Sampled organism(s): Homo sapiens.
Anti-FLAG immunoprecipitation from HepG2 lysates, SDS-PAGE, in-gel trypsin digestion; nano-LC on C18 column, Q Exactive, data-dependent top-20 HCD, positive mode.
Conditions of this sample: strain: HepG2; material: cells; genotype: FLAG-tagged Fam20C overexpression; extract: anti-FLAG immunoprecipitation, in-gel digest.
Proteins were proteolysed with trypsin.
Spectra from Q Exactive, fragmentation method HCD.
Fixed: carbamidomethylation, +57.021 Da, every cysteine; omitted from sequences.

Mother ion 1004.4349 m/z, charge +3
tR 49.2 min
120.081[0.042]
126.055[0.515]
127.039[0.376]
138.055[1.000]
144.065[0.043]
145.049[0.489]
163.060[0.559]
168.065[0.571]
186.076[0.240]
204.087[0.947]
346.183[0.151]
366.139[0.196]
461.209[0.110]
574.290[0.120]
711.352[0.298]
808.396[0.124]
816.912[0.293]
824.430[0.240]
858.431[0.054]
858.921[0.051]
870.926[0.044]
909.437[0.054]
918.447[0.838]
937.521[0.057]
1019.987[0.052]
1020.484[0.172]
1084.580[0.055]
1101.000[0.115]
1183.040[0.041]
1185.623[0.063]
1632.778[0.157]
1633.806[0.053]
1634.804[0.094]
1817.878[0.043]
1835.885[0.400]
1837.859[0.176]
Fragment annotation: 346.183 (y3) | 461.209 (y4) | 574.290 (y5) | 711.352 (y6) | 824.430 (y7) | 937.521 (y8) | 1084.580 (y9) | 1185.623 (y10) | 138.055 (HexNAc fragment) | 144.065 (HexNAc fragment) | 168.065 (HexNAc-2H2O) | 186.076 (HexNAc-H2O) | 204.087 (HexNAc) | 366.139 (HexHexNAc) | 816.912 (Y0²⁺) | 918.447 (Y1²⁺) | 1019.987 (Y2²⁺) | 1101.000 (Y3²⁺) | 1835.885 (Y1) | 120.081 (immonium F)
Possible sequences:
1) FGN(HexNAc2Hex6)ETFIIHLDNGR	good, 90%
Theoretical neutral mass: 3010.2813 Da; Error: +0.5 ppm; Intensity explained: 66%; Bond coverage: 8 of 13